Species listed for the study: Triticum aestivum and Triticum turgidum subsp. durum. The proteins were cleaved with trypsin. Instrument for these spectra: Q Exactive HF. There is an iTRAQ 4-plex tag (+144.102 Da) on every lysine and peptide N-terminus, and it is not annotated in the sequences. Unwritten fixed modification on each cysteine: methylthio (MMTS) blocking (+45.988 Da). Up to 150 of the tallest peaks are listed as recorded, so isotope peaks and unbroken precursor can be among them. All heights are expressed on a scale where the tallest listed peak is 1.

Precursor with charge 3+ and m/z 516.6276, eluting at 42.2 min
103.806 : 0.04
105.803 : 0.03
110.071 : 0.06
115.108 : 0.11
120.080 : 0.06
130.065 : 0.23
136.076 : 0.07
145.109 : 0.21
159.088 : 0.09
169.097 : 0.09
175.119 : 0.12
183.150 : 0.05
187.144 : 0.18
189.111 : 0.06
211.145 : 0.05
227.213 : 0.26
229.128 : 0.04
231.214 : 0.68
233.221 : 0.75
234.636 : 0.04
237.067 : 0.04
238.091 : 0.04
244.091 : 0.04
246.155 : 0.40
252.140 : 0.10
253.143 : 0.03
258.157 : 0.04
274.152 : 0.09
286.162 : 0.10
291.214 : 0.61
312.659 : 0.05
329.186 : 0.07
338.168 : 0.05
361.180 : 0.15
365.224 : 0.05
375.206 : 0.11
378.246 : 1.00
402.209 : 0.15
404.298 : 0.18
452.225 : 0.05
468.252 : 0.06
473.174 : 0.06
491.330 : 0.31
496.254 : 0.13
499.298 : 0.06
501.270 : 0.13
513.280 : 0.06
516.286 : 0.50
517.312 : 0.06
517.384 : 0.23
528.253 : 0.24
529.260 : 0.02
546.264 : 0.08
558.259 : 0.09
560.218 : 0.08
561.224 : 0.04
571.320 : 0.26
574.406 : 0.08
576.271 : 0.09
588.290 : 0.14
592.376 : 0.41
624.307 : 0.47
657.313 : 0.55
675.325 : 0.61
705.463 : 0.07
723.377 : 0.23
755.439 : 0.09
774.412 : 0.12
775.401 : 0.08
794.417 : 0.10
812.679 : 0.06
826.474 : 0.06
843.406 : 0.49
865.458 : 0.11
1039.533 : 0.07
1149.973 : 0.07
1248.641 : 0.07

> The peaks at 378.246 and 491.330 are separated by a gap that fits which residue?
A difference of 113.084 is observed; it matches leucine or isoleucine (L/I), residue mass 113.084.

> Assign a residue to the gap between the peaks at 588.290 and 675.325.
Peak-to-peak difference 87.035; matches serine (S), residue mass 87.032.

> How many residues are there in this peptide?
11 amino acid residues.

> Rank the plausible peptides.
EQWSPALTISK (prob. 0.99)

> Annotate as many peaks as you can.
115.108: tag reporter; 145.109: whole tag; 159.088: imm W; 169.097: internal-PA; 246.155: a1; 274.152: b1; 291.214: y1; 378.246: y2; 402.209: b2; 491.330: y3; 588.290: b3; 592.376: y4; 657.313: b4-H2O; 675.325: b4; 705.463: y5; 843.406: b6; 1039.533: b8-H2O